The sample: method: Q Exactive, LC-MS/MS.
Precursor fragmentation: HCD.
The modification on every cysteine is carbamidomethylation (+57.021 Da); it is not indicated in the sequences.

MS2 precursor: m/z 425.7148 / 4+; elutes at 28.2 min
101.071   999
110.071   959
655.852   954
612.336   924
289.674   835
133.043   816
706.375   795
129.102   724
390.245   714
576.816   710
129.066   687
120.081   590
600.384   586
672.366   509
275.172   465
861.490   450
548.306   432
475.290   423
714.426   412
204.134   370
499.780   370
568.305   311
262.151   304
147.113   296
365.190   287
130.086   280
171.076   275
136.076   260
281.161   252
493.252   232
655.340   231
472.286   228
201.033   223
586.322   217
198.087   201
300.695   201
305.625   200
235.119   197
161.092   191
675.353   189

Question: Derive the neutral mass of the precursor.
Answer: Subtract 1.00728 from the m/z and multiply the result by 4: 1698.830 Da.

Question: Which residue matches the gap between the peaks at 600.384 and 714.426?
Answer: The residue matching the gap of 114.042 is asparagine (N), residue mass 114.043.

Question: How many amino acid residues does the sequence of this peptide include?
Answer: The peptide is 16 residues long.

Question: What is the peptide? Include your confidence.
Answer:
1. AGCTSAGPHFNPLSRK: 99%

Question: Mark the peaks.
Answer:
  101.07 a_2
  110.07 immonium H
  655.85 y_12^2+
  612.34 y_11^2+
  133.04 immonium C(cam)
  706.38 y_13^2+
  129.10 y_1-H2O
  390.25 y_3
  576.82 y_10^2+
  129.07 b_2
  120.08 immonium F
  600.38 y_5
  861.49 y_7
  548.31 y_9^2+
  714.43 y_6
  499.78 y_8^2+
  568.31 y_10-NH3^2+
  147.11 y_1
  130.09 y_1-NH3
  300.70 y_5^2+
  235.12 int PH

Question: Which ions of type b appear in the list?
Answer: b2.